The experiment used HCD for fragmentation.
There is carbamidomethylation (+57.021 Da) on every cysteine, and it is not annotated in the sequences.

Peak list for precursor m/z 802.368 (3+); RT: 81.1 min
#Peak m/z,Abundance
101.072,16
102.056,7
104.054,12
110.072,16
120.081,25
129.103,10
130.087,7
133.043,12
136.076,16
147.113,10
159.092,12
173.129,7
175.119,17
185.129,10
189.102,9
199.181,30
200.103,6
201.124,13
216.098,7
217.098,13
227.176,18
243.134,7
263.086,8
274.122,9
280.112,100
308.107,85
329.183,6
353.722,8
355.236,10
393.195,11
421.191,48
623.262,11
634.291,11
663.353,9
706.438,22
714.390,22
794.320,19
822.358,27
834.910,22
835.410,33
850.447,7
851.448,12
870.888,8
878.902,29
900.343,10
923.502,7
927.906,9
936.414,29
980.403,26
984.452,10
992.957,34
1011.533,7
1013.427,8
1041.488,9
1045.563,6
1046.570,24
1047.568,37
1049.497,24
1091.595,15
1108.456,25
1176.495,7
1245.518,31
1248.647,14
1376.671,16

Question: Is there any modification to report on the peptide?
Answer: The answer is no.

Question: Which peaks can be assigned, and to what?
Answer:
175.119 → y1 +R
634.291 → y6
794.320 → y7 +C
980.403 → y8 +W
1108.456 → y9 +Q
1245.518 → y10 +H
623.262 → y10++
822.358 → y14++
878.902 → y15++ +L
936.414 → y16++ +D
992.957 → y17++ +L
1049.497 → y18++ +I
308.107 → b2 +CF
421.191 → b3 +I
927.906 → y16-NH3++
984.452 → y17-NH3++
133.043 → a1
280.112 → a2
393.195 → a3
199.181 → IL-CO internal
227.176 → IL internal
101.072 → imm Q
110.072 → imm H
120.081 → imm F
159.092 → imm W

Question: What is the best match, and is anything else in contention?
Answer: CFILDLGNNIHQWCGSNSNR
Probability correct: 0.99
Lower-ranked matches: nothing close

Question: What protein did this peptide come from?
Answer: Gelsolin (GSN, P06396), residues 215 to 234.

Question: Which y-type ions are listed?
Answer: y1, y6, y7, y8, y9, y10, y14, y15, y16, y17 and y18.

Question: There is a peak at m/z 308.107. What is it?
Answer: The peak at m/z 308.107 is b2: the first 2 residues (CF), charge 1+.